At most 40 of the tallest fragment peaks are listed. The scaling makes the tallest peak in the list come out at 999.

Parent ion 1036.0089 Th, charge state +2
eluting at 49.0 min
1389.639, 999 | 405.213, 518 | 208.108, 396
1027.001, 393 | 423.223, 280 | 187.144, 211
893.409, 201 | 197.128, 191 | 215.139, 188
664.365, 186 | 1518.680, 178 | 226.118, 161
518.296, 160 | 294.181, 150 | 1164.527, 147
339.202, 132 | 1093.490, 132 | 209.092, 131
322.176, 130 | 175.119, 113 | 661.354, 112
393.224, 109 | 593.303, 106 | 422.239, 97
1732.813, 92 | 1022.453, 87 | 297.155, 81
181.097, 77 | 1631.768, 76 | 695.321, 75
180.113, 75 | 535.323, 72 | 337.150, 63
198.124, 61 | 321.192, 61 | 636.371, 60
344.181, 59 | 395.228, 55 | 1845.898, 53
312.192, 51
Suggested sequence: QPITLEPQAAEGNEAEFAR
Confidence: 99%
Modifications: none | Precursor mass error: +0.7 ppm | Explained intensity: 83% | Cleavages seen: 12 of 18 | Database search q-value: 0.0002
Matched peaks:
175.119 → y1+ +R
393.224 → y3+ +FA
593.303 → y5+ +AE
893.409 → y8+ +GNE
1022.453 → y9+ +E
1093.490 → y10+ +A
1164.527 → y11+ +A
1389.639 → y13+ +PQ
695.321 → y13++
1518.680 → y14+ +E
1631.768 → y15+ +L
1732.813 → y16+ +T
1845.898 → y17+ +I
226.118 → b2+ +QP
339.202 → b3+ +I
208.108 → b2-H2O+
209.092 → b2-NH3+
321.192 → b3-H2O+
322.176 → b3-NH3+
422.239 → b4-H2O+
423.223 → b4-NH3+
535.323 → b5-H2O+
664.365 → b6-H2O+
198.124 → a2+
1027.001 → prec-H2O++
187.144 → int IT-CO
197.128 → int IT-H2O
215.139 → int IT
294.181 → int PIT-H2O
297.155 → int PQA
312.192 → int PIT
344.181 → int TLE

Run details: The sample comes from Synechococcus elongatus PCC 7942 = FACHB-805. The sample: strain: PCC 7942; material: isolated thylakoid membranes; genotype: wild type; medium: BG11; treatment: growth light (40 µmol photons m-2 s-1); time: 14 days. Cleaved with trypsin. Acquired on Q Exactive.